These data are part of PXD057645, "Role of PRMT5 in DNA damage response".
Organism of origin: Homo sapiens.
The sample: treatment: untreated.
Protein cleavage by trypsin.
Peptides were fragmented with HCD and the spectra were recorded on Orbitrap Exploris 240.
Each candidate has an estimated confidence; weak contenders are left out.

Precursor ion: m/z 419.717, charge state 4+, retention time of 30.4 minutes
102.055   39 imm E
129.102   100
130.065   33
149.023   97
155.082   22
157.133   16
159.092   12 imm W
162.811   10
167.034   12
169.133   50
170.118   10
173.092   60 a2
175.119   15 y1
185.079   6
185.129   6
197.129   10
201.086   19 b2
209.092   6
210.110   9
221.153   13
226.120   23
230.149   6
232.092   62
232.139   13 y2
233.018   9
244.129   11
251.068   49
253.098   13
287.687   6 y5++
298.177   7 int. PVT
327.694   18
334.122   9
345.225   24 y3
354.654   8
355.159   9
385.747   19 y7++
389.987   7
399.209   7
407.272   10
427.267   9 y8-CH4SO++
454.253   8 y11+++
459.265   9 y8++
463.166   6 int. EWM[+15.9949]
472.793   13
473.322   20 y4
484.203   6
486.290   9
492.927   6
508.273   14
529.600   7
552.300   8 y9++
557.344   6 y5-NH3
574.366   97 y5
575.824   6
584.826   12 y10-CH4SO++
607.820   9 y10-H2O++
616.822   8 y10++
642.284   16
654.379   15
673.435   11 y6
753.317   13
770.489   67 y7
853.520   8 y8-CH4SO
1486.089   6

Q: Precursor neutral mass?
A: The m/z less the proton mass (1.00728), all multiplied by 4, is 1674.839 Da.

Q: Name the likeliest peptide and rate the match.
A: AEDKEWM[+15.9949]PVTKLGR
Assignment confidence: very high